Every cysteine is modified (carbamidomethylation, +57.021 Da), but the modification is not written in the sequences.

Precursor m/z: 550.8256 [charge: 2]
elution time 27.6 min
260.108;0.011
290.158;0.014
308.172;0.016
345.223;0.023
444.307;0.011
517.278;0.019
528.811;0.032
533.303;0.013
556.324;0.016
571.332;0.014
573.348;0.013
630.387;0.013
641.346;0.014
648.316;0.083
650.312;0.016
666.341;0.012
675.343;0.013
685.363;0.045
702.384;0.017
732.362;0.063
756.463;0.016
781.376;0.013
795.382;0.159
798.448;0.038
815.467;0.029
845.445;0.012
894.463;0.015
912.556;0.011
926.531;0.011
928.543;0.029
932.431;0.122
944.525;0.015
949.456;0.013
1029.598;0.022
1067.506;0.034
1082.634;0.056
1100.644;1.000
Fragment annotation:
444.307	y3 +IRR
573.348	y4 +E
702.384	y5 +E
815.467	y6 +I
928.543	y7 +L
1029.598	y8 +T
926.531	b8
556.324	y4-NH3
685.363	y5-NH3
798.448	y6-NH3
Best candidate: ATLIEEIRR
Certainty: 90%
Competing matches: nothing close
Mods: none; Theoretical neutral mass: 1099.6350 Da; Share of listed intensity explained: 11%; Bonds covered: 7 of 8; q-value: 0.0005; From protein: Type I restriction enzyme endonuclease subunit (Fjoh_4396, A5FBL4); Organism: Flavobacterium johnsoniae; Order taken from the database: I7-R8

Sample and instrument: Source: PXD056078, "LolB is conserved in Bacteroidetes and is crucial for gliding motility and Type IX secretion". The sample was prepared from Flavobacterium johnsoniae. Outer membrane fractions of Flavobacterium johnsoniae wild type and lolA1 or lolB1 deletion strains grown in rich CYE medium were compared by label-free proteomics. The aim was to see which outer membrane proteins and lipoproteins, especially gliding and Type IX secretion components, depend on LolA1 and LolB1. Proteolytic enzyme: trypsin. These spectra were measured on timsTOF Pro.